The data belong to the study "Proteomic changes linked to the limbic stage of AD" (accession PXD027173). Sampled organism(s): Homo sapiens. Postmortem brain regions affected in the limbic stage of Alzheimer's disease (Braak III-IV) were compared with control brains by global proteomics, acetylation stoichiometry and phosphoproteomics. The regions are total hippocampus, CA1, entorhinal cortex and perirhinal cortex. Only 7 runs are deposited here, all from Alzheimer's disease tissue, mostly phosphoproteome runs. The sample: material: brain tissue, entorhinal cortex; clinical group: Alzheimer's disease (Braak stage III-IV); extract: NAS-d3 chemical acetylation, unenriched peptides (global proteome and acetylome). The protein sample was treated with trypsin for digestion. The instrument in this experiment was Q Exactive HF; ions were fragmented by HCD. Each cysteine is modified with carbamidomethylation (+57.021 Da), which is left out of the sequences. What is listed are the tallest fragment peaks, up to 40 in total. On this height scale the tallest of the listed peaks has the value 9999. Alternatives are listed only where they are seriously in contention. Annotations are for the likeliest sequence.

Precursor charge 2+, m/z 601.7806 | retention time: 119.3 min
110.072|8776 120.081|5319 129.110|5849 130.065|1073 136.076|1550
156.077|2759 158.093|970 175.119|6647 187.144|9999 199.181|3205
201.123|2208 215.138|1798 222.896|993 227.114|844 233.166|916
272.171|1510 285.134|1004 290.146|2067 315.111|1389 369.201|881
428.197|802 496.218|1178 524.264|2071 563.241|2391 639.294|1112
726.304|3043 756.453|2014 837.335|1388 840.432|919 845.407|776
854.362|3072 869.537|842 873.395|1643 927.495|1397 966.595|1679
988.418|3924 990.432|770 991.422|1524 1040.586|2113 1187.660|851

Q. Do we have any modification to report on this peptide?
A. No reportable modification.

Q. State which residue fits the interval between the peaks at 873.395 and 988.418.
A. Spacing 115.023 -> aspartate (D), residue mass 115.027.

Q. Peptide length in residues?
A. It has 10 residues.

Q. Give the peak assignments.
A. 175.119 = y(1) +R; 524.264 = y(4) +AMF; 639.294 = y(5) +D; 873.395 = y(7) +SF; 988.418 = y(8) +D; 215.138 = b(2) +TL; 158.093 = y(1)-17; 428.197 = y(7)-18(2+); 187.144 = a(2); 120.081 = imm(F)

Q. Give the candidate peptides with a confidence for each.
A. TLDSFDAMFR
Estimated confidence: near certain

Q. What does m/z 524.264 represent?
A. At m/z 524.264 the ion is y(4), which denotes the last 4 residues (AMFR), charge 1+.